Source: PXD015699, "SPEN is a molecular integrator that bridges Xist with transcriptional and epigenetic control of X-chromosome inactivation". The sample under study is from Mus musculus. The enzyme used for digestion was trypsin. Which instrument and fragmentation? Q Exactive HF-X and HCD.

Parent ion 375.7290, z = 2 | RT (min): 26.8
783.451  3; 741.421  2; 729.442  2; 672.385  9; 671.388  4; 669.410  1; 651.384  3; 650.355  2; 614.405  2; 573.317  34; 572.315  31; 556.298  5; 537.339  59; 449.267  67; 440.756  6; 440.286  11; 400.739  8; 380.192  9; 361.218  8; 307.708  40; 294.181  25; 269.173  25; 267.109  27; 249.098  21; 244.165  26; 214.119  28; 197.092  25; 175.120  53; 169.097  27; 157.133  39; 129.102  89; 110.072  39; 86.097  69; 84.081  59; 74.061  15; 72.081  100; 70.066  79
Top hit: VNPPVPK
Conf.: confident, 98%
Next best: -
Modified residues: none; Theoretical neutral mass: 749.4436 Da; Share of listed intensity explained: 50%; Bond coverage: 4 of 6; Species: Mus musculus; Neutral mass: 749.443 Da; Order not fixed by the main ion series: P4-V5, P6-K7
Fragment ions:
783.451  3 ?; 741.421  2 ?; 729.442  2 ?; 672.385  9 ?; 671.388  4 ?; 669.410  1 ?; 651.384  3 y6+; 650.355  2 ?; 614.405  2 ?; 573.317  34 ?; 572.315  31 ?; 556.298  5 ?; 537.339  59 y5+; 449.267  67 ?; 440.756  6 ?; 440.286  11 y4+; 400.739  8 ?; 380.192  9 ?; 361.218  8 ?; 307.708  40 ?; 294.181  25 internal PPV; 269.173  25 y5++; 267.109  27 ?; 249.098  21 ?; 244.165  26 y2+; 214.119  28 b2+; 197.092  25 b2-NH3+; 175.120  53 ?; 169.097  27 ?; 157.133  39 ?; 129.102  89 y1-H2O+; 110.072  39 ?; 86.097  69 ?; 84.081  59 K-NH3 immonium; 74.061  15 ?; 72.081  100 V immonium; 70.066  79 P immonium